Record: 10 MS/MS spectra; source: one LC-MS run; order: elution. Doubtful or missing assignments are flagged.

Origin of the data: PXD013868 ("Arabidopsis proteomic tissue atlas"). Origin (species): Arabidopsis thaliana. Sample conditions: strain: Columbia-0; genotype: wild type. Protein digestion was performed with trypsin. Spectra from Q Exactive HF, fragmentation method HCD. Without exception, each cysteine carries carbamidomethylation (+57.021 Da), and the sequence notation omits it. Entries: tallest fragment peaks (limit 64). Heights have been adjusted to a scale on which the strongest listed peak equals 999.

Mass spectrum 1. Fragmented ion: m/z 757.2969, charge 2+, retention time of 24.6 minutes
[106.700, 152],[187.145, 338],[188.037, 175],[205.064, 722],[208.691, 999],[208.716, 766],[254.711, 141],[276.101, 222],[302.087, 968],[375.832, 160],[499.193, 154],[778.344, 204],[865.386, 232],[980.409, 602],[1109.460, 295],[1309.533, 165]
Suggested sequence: GM[+15.9949]AEEDSSAECGVR, probability 90%
Explained intensity: 39% | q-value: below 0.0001 | Order taken from the database: G1-M2, S8-R14
Assignments: b2 = 205.06; b3 = 276.10; y7 = 778.34; y8 = 865.39; y9 = 980.41; y10 = 1109.46; y12 = 1309.53

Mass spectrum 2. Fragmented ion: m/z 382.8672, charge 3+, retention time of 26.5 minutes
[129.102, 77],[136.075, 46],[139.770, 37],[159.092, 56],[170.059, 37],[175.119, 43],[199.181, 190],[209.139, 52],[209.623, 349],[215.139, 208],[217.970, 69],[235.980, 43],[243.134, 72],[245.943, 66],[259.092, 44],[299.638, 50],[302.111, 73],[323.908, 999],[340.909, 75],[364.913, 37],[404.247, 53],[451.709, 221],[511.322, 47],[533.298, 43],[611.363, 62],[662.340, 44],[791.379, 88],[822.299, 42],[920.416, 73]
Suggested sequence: LLEEEEKEK, probability 99%
Explained intensity: 24% | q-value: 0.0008 | Order taken from the database: K7-K9
Assignments: y1-H2O = 129.10; a2 = 199.18; y3 = 404.25; y7-H2O^2 = 451.71; y4 = 533.30; y5 = 662.34; y6 = 791.38; y7 = 920.42

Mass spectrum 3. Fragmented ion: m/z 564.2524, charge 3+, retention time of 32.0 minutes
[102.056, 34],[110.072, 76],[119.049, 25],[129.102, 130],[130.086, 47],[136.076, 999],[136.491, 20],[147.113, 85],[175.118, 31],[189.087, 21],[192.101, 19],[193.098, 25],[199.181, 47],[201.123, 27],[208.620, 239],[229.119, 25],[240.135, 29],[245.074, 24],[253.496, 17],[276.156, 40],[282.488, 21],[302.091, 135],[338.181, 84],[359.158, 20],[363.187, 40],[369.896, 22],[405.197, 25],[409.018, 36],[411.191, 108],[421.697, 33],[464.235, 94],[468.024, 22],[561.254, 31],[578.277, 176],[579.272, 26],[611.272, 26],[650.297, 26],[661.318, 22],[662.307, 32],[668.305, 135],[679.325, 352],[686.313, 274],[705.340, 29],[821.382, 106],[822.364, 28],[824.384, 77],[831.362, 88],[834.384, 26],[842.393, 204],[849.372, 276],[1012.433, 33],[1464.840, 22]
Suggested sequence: EVRDEGYYTNTSEK, probability 90%
Explained intensity: 74% | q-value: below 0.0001 | Order taken from the database: E1-V2, R3-G6
Assignments: a1 = 102.06; y1-H2O = 129.10; y1-NH3 = 130.09; imm Y = 136.08; y1 = 147.11; int TS = 189.09; a2 = 201.12; b2 = 229.12; int DE = 245.07; y2 = 276.16; y3 = 363.19; y7^2 = 421.70; y4 = 464.24; y5-NH3 = 561.25; y5 = 578.28; b5-H2O = 611.27; y6-H2O = 661.32; b6-H2O = 668.31; y6 = 679.33; b6 = 686.31; a7 = 821.38; y7-H2O = 824.38; b7-H2O = 831.36; y7 = 842.39; b7 = 849.37; b8 = 1012.43

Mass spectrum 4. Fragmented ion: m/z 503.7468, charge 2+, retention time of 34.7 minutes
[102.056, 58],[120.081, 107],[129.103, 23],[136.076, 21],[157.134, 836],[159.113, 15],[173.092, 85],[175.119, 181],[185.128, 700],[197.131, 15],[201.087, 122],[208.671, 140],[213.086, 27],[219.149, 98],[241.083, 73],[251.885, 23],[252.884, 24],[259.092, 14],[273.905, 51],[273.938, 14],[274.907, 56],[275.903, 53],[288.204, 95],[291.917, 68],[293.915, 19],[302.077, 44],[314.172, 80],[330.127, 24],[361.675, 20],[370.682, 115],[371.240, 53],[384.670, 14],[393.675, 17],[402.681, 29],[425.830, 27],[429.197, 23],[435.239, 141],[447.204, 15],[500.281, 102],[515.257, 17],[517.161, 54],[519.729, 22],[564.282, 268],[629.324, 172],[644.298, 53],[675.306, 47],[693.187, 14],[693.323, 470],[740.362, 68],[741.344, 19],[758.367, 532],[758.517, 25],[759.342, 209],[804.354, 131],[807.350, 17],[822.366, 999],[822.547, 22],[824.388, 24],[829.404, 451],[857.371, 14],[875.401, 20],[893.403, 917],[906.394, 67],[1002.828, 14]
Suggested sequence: IAEEEM[+15.9949]LR, probability 80%; or LAEEEM[+15.9949]LR, probability 20%
Assignments (top candidate): imm E = 102.06; a2 = 157.13; int AE-CO = 173.09; y1 = 175.12; b2 = 185.13; int AE = 201.09; int EE-H2O = 241.08; int EE = 259.09; y2 = 288.20; b3 = 314.17; int AEE = 330.13; y3-CH4SO = 371.24; y6-H2O^2 = 402.68; y3 = 435.24; y7^2 = 447.20; y4-CH4SO = 500.28; y4 = 564.28; y5-CH4SO = 629.32; y5-H2O = 675.31; y5 = 693.32; y6-CH4SO = 758.37; y6-H2O = 804.35; y6 = 822.37; y7-CH4SO = 829.40; y7 = 893.40

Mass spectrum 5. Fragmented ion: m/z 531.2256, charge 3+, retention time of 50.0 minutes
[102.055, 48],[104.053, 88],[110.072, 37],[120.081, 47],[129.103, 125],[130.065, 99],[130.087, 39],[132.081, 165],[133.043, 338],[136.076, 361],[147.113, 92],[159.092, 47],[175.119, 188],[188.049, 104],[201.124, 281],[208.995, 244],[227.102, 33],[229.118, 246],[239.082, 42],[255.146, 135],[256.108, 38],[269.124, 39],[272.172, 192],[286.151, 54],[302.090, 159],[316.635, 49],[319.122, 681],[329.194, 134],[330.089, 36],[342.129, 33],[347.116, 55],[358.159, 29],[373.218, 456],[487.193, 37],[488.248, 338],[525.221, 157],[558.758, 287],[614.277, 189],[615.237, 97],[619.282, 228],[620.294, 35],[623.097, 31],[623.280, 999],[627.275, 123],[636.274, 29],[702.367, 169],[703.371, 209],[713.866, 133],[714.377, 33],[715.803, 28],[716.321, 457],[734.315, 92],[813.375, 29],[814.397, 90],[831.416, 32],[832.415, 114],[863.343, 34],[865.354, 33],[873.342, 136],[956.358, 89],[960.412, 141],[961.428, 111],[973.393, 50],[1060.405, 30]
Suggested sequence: CWERPEDMDTPR, probability 99%
Explained intensity: 60% | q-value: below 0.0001 | Order taken from the database: P5-E6
Assignments: imm E = 102.06; imm M = 104.05; a1 = 133.04; imm W = 159.09; y1 = 175.12; int PE = 227.10; y2-NH3 = 255.15; y2 = 272.17; int ER = 286.15; b4^2 = 316.64; a2 = 319.12; int PED = 342.13; b2 = 347.12; y3 = 373.22; b7^2 = 487.19; y4 = 488.25; prec-H2O^3 = 525.22; y9^2 = 558.76; y10-H2O^2 = 614.28; b4-NH3 = 615.24; y5 = 619.28; y10^2 = 623.28; y11^2 = 716.32; y6 = 734.32; b7-NH3 = 956.36; y8 = 960.41; b7 = 973.39

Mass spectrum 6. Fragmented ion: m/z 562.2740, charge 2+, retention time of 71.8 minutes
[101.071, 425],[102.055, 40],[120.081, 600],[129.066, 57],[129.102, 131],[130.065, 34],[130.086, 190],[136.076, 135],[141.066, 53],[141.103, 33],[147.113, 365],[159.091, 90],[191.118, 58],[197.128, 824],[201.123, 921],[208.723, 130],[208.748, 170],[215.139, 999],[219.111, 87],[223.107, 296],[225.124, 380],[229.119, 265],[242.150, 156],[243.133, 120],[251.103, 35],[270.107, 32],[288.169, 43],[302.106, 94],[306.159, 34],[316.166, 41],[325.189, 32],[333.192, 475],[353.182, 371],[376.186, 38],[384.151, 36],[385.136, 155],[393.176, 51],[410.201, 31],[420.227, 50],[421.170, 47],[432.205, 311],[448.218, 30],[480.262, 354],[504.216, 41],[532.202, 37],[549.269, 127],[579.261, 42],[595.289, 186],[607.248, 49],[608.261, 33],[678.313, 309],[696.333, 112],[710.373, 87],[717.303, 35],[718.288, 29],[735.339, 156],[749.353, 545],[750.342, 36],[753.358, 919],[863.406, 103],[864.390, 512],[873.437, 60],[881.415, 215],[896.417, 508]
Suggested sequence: ELQGTDFWK, probability 99%
Explained intensity: 57% | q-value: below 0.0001 | Order taken from the database: E1-L2
Assignments: imm Q = 101.07; a1 = 102.06; imm F = 120.08; y1-H2O = 129.10; y1-NH3 = 130.09; y1 = 147.11; imm W = 159.09; a2 = 215.14; b2-H2O = 225.12; int LQ = 242.15; b2 = 243.13; y2-NH3 = 316.17; y2 = 333.19; b3-H2O = 353.18; b4-H2O = 410.20; int GTDF = 421.17; y7-H2O^2 = 432.21; y3 = 480.26; y4 = 595.29; y5 = 696.33; y6-H2O = 735.34; y6 = 753.36; y7-H2O = 863.41; y7-NH3 = 864.39; y7 = 881.42

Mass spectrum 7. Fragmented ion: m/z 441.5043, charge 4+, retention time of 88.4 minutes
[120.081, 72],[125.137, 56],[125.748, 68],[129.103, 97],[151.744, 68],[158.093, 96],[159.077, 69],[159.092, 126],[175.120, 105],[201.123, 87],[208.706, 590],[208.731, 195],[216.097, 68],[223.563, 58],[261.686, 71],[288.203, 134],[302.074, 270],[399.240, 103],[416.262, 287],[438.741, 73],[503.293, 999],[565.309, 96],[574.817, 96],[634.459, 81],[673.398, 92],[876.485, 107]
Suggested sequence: KPVHWLDITGLSQLR, probability 90%
Explained intensity: 59% | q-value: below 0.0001 | Order taken from the database: K1-D7, I8-T9, G10-L11
Assignments: y1-NH3 = 158.09; int TG = 159.08; imm W = 159.09; y1 = 175.12; int LS = 201.12; int SQ = 216.10; y2 = 288.20; y3-NH3 = 399.24; y3 = 416.26; b7^2 = 438.74; y4 = 503.29; b10-H2O^2 = 565.31; y6 = 673.40; b7 = 876.49

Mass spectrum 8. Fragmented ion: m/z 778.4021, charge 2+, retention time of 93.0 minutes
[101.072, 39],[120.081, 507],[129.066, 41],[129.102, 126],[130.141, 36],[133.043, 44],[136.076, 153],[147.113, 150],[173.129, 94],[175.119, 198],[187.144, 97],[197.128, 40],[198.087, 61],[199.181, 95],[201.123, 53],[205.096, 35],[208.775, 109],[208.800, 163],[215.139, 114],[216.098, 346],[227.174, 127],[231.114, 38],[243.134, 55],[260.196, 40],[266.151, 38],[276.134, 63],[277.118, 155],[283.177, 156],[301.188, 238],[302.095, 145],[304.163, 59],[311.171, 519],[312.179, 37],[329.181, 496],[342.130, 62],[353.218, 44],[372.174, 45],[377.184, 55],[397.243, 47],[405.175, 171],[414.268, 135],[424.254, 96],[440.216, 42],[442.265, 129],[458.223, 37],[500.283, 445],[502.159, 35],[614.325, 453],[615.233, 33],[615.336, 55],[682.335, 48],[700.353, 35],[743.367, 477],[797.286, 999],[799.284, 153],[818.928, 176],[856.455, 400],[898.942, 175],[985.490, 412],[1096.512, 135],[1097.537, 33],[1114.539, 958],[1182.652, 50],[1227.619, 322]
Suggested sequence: GASLIEELENPVER, probability 99%
Explained intensity: 60% | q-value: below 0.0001 | Order taken from the database: G1-A2, P11-V12
Assignments: a2 = 101.07; b2 = 129.07; int SL-CO = 173.13; y1 = 175.12; int PV = 197.13; b3-H2O = 198.09; int LI-CO = 199.18; int SL = 201.12; int IE-CO = 215.14; b3 = 216.10; int LI = 227.17; int IE = 243.13; a4 = 301.19; y2 = 304.16; b4-H2O = 311.17; b4 = 329.18; int IEE = 372.17; a5 = 414.27; b5-H2O = 424.25; int ENPV = 440.22; b5 = 442.27; y4 = 500.28; y5 = 614.33; b7-H2O = 682.34; b7 = 700.35; y6 = 743.37; y7 = 856.46; y8 = 985.49; y9 = 1114.54; y10 = 1227.62

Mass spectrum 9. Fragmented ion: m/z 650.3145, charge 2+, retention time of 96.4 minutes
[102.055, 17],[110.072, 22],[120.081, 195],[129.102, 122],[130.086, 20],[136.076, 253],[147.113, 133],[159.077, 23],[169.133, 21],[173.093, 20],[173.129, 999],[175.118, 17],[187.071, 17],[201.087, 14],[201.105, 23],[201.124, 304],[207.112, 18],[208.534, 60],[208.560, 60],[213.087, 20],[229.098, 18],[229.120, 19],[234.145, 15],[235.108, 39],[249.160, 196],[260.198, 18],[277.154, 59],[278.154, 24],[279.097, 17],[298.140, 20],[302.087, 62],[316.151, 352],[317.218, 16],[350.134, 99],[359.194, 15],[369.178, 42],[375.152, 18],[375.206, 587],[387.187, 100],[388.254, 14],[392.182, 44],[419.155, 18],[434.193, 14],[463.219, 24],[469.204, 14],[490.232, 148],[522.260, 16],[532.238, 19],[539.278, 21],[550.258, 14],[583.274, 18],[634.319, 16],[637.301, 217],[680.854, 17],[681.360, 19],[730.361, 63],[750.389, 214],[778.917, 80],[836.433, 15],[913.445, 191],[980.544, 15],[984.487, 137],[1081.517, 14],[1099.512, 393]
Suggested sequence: SLDAYLFDPMK, probability 90%
Explained intensity: 87% | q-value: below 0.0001 | Order taken from the database: S1-L2
Assignments: imm F = 120.08; y1-H2O = 129.10; y1-NH3 = 130.09; imm Y = 136.08; y1 = 147.11; int DA-CO = 159.08; a2 = 173.13; int DA = 187.07; int PM-CO = 201.11; b2 = 201.12; int AY-CO = 207.11; int DP = 213.09; int PM = 229.10; int LD = 229.12; int AY = 235.11; int YL-CO = 249.16; int YL = 277.15; y2 = 278.15; b3-H2O = 298.14; b3 = 316.15; int DAY = 350.13; a4 = 359.19; b4-H2O = 369.18; y3 = 375.21; b4 = 387.19; int LDAY = 463.22; y4 = 490.23; a5 = 522.26; b5-H2O = 532.24; b5 = 550.26; y5 = 637.30; y6 = 750.39; y7 = 913.45; y8 = 984.49; y9 = 1099.51

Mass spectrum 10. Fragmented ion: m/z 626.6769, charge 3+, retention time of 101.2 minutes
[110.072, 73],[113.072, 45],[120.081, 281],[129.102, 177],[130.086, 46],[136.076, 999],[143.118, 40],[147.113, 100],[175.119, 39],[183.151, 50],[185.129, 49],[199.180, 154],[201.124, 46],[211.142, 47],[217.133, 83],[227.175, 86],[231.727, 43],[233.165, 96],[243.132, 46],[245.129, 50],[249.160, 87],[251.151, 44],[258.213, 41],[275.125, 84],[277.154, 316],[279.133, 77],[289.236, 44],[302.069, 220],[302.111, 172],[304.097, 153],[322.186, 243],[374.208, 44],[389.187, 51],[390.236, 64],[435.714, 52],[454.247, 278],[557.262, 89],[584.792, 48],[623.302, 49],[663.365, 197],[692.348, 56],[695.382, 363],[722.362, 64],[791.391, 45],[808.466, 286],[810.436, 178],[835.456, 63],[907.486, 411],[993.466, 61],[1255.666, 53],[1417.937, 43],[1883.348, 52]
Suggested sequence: AHIPLYLYPFLNTTSK, probability 99%
Explained intensity: 67% | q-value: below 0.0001 | Order taken from the database: A1-H2, P4-Y6, L11-S15
Assignments: imm H = 110.07; imm F = 120.08; y1-H2O = 129.10; y1-NH3 = 130.09; imm Y = 136.08; y1 = 147.11; int IP = 211.14; int PF-CO = 217.13; int PF = 245.13; int LY-CO = 249.16; int HI = 251.15; int LY = 277.15; b3 = 322.19; int PLY = 374.21; int LYL = 390.24; y8^2 = 454.25; y6 = 663.37; b6 = 695.38; b7 = 808.47; y7 = 810.44; y14^2 = 835.46; y8 = 907.49